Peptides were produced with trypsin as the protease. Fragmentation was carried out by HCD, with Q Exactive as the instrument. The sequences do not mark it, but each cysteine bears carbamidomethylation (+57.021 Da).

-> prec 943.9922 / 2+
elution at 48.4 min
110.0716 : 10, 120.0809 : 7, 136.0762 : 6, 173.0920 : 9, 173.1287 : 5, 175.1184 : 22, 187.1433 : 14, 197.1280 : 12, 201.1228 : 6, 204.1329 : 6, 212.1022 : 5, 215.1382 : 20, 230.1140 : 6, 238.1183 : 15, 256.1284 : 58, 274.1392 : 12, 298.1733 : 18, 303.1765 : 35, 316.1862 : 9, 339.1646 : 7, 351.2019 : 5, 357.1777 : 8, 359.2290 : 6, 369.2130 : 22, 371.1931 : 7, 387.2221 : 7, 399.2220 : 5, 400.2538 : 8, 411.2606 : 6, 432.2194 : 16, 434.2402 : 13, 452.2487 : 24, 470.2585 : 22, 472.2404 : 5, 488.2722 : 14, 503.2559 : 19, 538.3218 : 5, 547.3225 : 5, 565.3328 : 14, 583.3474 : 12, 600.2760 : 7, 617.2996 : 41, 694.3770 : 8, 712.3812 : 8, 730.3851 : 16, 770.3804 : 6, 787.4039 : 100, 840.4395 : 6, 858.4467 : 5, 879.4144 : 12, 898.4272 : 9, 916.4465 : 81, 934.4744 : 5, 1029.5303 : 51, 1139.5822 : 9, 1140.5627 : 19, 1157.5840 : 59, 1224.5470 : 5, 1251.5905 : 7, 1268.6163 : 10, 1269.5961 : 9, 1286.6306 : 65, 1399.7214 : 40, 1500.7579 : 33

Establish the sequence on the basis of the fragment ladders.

The precursor at m/z 943.9922 with charge 2+ has a neutral mass of 1885.970 Da.

With water plus a proton (19.018) as the starting point, the y ladder from the C-terminus reads:
y1 175.1184: +156.1006 = R
y2 303.1765: +128.0581 = Q
y3 432.2194: +129.0429 = E
y4 503.2559: +71.0365 = A
y5 617.2996: +114.0437 = N
y7 787.4039: +170.1043 = possibly A + V, or G + L/I
y8 916.4465: +129.0426 = E
y9 1029.5303: +113.0838 = L/I
y11 1286.6306: +257.1003 = possibly A + W, or C(+57.02) + P, or E + Q
y12 1399.7214: +113.0908 = L/I
y13 1500.7579: +101.0365 = T
Intact peptide (MH+) less the final y ion: 386.22 = a stretch of undetermined residues

From the N-terminus, the b series, with one proton (1.007) as its origin:
b2 173.0920: +172.0847 = possibly A + T
b3 274.1392: +101.0472 = T
b4 387.2221: +113.0829 = L/I
b5 488.2722: +101.0501 = T
b(n) 858.4467: +370.1745 = a stretch of undetermined residues

What the steps support is <172.0847>TLTL<257.1003>LE<170.1043>NAEQR; they leave the rest open. Leu and Ile weigh the same, so both are written L.

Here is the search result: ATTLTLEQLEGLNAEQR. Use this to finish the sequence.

AT weighs 172.085, for the gap of 172.0847.
EQ weighs 257.101, for the gap of 257.1003.
GL weighs 170.106, for the gap of 170.1043.
Peptide mass: 1885.975 Da (calculated).

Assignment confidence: 99%
Identified fragments:
- b2, 173.0920
- y1, 175.1184
- TL-28 internal, 187.1433
- TL-18 internal, 197.1280
- TL internal, 215.1382
- b3-18, 256.1284
- b3, 274.1392
- TTL-18 internal, 298.1733
- y2, 303.1765
- TTL internal, 316.1862
- a4, 359.2290
- b4-18, 369.2130
- LEQ internal, 371.1931
- b4, 387.2221
- y3, 432.2194
- b5-18, 470.2585
- TLEQ internal, 472.2404
- b5, 488.2722
- y4, 503.2559
- b6-18, 583.3474
- y5-17, 600.2760
- y5, 617.2996
- b7-18, 712.3812
- y7-17, 770.3804
- y7, 787.4039
- b8-18, 840.4395
- b8, 858.4467
- y8-18, 898.4272
- y8, 916.4465
- y9, 1029.5303
- b11-18, 1139.5822
- y11-18, 1268.6163
- y11-17, 1269.5961
- y11, 1286.6306
- y12, 1399.7214
- y13, 1500.7579